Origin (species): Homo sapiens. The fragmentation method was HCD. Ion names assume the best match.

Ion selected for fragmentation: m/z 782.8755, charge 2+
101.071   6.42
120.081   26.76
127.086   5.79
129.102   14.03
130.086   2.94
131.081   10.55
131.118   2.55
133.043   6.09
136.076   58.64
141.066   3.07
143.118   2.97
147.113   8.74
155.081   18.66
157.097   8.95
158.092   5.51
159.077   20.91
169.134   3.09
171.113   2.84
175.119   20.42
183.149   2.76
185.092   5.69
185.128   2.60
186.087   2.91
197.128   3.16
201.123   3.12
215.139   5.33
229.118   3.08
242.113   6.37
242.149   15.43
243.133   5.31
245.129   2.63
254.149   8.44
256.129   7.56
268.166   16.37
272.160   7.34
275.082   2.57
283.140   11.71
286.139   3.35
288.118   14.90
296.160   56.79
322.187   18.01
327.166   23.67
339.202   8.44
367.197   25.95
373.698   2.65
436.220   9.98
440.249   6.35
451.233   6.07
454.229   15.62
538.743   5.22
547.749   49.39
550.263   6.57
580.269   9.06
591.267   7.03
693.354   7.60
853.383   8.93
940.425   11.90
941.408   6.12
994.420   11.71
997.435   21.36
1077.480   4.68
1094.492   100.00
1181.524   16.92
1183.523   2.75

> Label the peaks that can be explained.
y1 +R = 175.12 | y2 +F = 322.19 | y3 +E = 451.23 | y4 +E = 580.27 | y5 +L = 693.35 | y6 +C[+57.0215] = 853.38 | y7 +S = 940.43 | y8 +G = 997.44 | y9 +P = 1094.49 | y9++ = 547.75 | y10 +S = 1181.52 | y10++ = 591.27 | y1-NH3 = 158.09 | y9-NH3 = 1077.48 | y9-H2O++ = 538.74 | b3-NH3 = 296.16 | b4-NH3 = 367.20 | b5-NH3 = 454.23 | a1 = 101.07 | int(PG-CO) = 127.09 | int(AS-CO) = 131.08 | int(AS-H2O) = 141.07 | int(PG) = 155.08 | int(SP-CO) = 157.10 | int(AS) = 159.08 | int(SP) = 185.09 | int(AL) = 185.13 | int(LE-CO) = 215.14 | int(SPG) = 242.11 | int(LE) = 243.13 | int(LAS-H2O) = 254.15 | int(ASP) = 256.13 | int(LAS) = 272.16 | Imm-F = 120.08 | Imm-C(cam) = 133.04

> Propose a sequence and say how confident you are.
QALASPGSC[+57.0215]LEEFR
Probability correct: 98%

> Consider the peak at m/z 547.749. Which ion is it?
mz=547.749; ion=y9++; description=the last 9 residues (PGSCLEEFR), charge 2+

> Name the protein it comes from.
Collagen alpha-1(IV) chain (COL4A1, P02462), residues 1596 to 1609; the same sequence is also encoded elsewhere (other genes: 2).

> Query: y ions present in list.
y1, y2, y3, y4, y5, y6, y7, y8, y9 and y10.